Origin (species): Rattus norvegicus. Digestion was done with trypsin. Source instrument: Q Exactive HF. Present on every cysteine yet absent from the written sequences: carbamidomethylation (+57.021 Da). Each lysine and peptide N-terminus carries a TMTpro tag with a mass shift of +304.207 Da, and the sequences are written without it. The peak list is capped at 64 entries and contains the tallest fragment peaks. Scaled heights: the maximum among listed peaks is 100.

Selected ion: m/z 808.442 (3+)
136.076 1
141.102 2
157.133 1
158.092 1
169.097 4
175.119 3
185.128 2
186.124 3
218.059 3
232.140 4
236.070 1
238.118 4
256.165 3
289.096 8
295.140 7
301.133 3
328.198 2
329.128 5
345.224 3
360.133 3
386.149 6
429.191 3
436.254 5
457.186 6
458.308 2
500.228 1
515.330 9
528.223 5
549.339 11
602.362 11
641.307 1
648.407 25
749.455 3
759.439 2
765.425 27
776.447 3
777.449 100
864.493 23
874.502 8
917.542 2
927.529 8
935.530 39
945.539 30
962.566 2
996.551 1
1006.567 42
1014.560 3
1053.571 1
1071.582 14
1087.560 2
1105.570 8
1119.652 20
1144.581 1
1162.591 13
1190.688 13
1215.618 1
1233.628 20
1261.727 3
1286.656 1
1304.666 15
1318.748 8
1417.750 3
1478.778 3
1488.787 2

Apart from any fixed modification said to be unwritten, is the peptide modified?
No reportable modification.

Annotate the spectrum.
136.076 immonium Y; 141.102 int(PA-28); 157.133 int(AL-28); 158.092 y1-17; 169.097 int(PA); 175.119 y1; 185.128 int(AL); 218.059 int(CG); 232.140 y2; 256.165 int(AAL); 289.096 int(ACG); 328.198 y3-17; 329.128 int(PAC); 345.224 y3; 360.133 int(ACGA); 386.149 int(PACG); 436.254 b1; 457.186 int(PACGA); 458.308 y4; 515.330 y5; 528.223 int(PACGAA); 549.339 b2; 602.362 y6; 648.407 b3; 749.455 a4; 759.439 b4-18; 765.425 y7; 777.449 b4; 864.493 y8; 874.502 b5; 917.542 a6; 927.529 b6-18; 935.530 y9; 945.539 b6; 1006.567 y10; 1087.560 b7-18; 1105.570 b7; 1119.652 y11; 1144.581 b8-18; 1162.591 b8; 1190.688 y12; 1215.618 b9-18; 1233.628 b9; 1261.727 y13; 1286.656 b10-18; 1304.666 b10; 1318.748 y14; 1417.750 b11; 1478.778 y15; 1488.787 b12

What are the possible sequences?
{"MLVEPACGAALAAVYSGILGR": "99%"}

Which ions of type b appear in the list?
b1, b2, b3, b4, b5, b6, b7, b8, b9, b10, b11 and b12.

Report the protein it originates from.
Serine dehydratase-like (Sdsl, A0A6N3IN21), residues 270 to 290.

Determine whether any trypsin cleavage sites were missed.
Missed sites: 0.

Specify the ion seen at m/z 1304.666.
For m/z 1304.666, the assignment is b10: the first 10 residues (MLVEPACGAA), charge 1+.